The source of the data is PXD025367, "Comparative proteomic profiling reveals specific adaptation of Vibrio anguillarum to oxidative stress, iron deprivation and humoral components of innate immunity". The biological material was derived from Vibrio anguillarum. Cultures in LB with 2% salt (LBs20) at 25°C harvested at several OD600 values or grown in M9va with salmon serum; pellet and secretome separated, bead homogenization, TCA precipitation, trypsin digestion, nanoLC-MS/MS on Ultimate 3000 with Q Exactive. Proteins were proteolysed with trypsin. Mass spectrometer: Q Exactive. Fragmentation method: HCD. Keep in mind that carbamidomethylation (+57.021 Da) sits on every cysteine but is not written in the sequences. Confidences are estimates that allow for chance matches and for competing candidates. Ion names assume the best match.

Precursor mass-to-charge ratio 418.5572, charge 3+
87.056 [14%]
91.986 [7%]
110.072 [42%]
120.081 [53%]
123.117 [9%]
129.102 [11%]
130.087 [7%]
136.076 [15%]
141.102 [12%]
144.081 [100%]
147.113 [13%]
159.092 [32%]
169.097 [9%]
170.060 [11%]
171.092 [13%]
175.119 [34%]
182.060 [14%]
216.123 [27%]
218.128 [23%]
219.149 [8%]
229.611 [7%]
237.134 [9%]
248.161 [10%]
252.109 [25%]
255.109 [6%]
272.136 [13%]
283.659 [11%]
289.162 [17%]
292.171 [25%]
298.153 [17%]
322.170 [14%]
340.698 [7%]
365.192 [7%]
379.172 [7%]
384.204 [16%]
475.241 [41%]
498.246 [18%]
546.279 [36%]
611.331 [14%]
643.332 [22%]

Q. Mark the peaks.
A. 175.119 (y1), 289.162 (y2), 475.241 (y3), 546.279 (y4), 643.332 (y5), 322.170 (y5²⁺), 384.204 (b3), 498.246 (b4), 611.331 (b5), 272.136 (y2-NH3), 229.611 (y3-NH3²⁺), 219.149 (a2), 141.102 (PA-CO internal), 169.097 (PA internal), 237.134 (VH internal), 252.109 (HN internal), 365.192 (HNL internal), 87.056 (Imm-N), 110.072 (Imm-H), 120.081 (Imm-F), 159.092 (Imm-W)

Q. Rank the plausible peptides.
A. FVHNLPAWNR
P(correct): 99%

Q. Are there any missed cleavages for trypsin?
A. No, none.

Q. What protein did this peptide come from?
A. Dyp-type peroxidase (DYL72_03260, A0A289GDW9), residues 176 to 185 (shared; other genes: 3).